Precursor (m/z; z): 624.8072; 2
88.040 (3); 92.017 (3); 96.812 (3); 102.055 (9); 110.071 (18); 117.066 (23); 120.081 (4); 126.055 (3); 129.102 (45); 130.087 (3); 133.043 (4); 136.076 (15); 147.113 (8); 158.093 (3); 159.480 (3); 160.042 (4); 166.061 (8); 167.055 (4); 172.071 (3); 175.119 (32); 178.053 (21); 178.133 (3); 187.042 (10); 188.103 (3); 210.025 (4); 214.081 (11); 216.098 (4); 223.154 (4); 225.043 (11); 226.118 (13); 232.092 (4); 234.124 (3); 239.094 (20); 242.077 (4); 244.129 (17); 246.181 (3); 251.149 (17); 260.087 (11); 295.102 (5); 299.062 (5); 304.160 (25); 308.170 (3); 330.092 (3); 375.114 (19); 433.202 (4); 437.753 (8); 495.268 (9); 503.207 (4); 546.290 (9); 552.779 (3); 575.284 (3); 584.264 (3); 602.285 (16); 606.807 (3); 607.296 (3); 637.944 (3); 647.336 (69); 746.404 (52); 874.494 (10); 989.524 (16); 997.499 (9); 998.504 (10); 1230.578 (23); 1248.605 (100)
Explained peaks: y1 +R = 175.119; y2 +E = 304.160; y3 +E = 433.202; y4 +L = 546.290; y5 +T = 647.336; y6 +V = 746.404; y7 +K = 874.494; y7++ = 437.753; y8 +D = 989.524; y8++ = 495.268; y9++ +D = 552.779; b2 +[Carbamidomethyl]-SD = 260.087; b3 +D = 375.114; b4 +K = 503.207; b5 +V = 602.285; y1-NH3 = 158.093; b2-H2O = 242.077; b5-H2O = 584.264; a1 = 117.066; a2 = 232.092; parent = 1248.605; internal-DK = 244.129; imm(D) = 88.040; imm(E) = 102.055
Top hit: [Carbamidomethyl]-SDDKVTLEER 75%; else other 25%

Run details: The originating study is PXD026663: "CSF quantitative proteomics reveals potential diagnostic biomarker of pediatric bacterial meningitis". organism=Homo sapiens. Recorded for this sample: material: cerebrospinal fluid. Digestion: trypsin. MS used: Q Exactive. Fragment m/z values are singly charged equivalents where a charge could be assigned, and as recorded otherwise.